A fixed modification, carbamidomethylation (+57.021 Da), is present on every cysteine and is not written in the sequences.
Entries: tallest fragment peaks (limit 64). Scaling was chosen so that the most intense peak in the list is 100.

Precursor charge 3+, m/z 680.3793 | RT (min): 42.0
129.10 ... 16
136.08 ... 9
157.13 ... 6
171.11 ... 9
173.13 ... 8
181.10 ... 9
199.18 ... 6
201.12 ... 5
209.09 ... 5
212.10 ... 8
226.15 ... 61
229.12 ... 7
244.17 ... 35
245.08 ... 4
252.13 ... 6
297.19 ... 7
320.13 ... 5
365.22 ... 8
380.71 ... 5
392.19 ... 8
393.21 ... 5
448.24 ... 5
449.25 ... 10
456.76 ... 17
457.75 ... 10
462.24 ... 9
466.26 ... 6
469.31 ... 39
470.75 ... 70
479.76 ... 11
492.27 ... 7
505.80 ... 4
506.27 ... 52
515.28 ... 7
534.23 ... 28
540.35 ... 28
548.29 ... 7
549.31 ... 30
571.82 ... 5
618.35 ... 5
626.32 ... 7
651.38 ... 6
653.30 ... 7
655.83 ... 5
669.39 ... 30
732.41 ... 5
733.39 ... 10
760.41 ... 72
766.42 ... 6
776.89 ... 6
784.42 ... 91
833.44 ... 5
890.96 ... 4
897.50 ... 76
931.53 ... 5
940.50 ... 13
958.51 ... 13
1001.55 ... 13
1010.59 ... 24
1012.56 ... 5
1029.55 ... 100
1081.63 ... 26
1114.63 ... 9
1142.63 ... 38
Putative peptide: [Gln->pyro-Glu]-QPALRPNPTAILDEAPKPK (99%)
Mods: cyclisation to pyroglutamate on the N-terminus
Calculated monoisotopic mass: 2038.1211 Da
Share of listed intensity explained: 82%
Cleavages seen: 12 of 18
From protein: Splicing factor YJU2 (YJU2, Q9BW85)
Protein's organism: Homo sapiens
Stretches of unproven order: Q1-P2, A3-L4, P6-N7, P8-T9, P16-K17, P18-K19
Peak annotations:
129.10 ... 16 "y1-H2O"
136.08 ... 9 "?"
157.13 ... 6 "?"
171.11 ... 9 "?"
173.13 ... 8 "?"
181.10 ... 9 "a2"
199.18 ... 6 "?"
201.12 ... 5 "internal-LD-CO"
209.09 ... 5 "b2"
212.10 ... 8 "internal-PN"
226.15 ... 61 "y2-H2O"
229.12 ... 7 "internal-LD"
244.17 ... 35 "y2"
245.08 ... 4 "internal-DE"
252.13 ... 6 "a3"
297.19 ... 7 "internal-APK"
320.13 ... 5 "?"
365.22 ... 8 "a4"
380.71 ... 5 "b7²⁺"
392.19 ... 8 "?"
393.21 ... 5 "b4"
448.24 ... 5 "?"
449.25 ... 10 "y8²⁺"
456.76 ... 17 "?"
457.75 ... 10 "?"
462.24 ... 9 "?"
466.26 ... 6 "?"
469.31 ... 39 "y4"
470.75 ... 70 "b9-H2O²⁺"
479.76 ... 11 "b9²⁺"
492.27 ... 7 "?"
505.80 ... 4 "y9²⁺"
506.27 ... 52 "b10-H2O²⁺"
515.28 ... 7 "b10²⁺"
534.23 ... 28 "?"
540.35 ... 28 "y5"
548.29 ... 7 "?"
549.31 ... 30 "b5"
571.82 ... 5 "b11²⁺"
618.35 ... 5 "?"
626.32 ... 7 "?"
651.38 ... 6 "y6-H2O"
653.30 ... 7 "?"
655.83 ... 5 "?"
669.39 ... 30 "y6"
732.41 ... 5 "a7"
733.39 ... 10 "?"
760.41 ... 72 "b7"
766.42 ... 6 "?"
776.89 ... 6 "?"
784.42 ... 91 "y7"
833.44 ... 5 "?"
890.96 ... 4 "?"
897.50 ... 76 "y8"
931.53 ... 5 "?"
940.50 ... 13 "b9-H2O"
958.51 ... 13 "b9"
1001.55 ... 13 "a10"
1010.59 ... 24 "y9"
1012.56 ... 5 "?"
1029.55 ... 100 "b10"
1081.63 ... 26 "y10"
1114.63 ... 9 "a11"
1142.63 ... 38 "b11"

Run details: The biological material was derived from Homo sapiens. Fragmentation was carried out by HCD.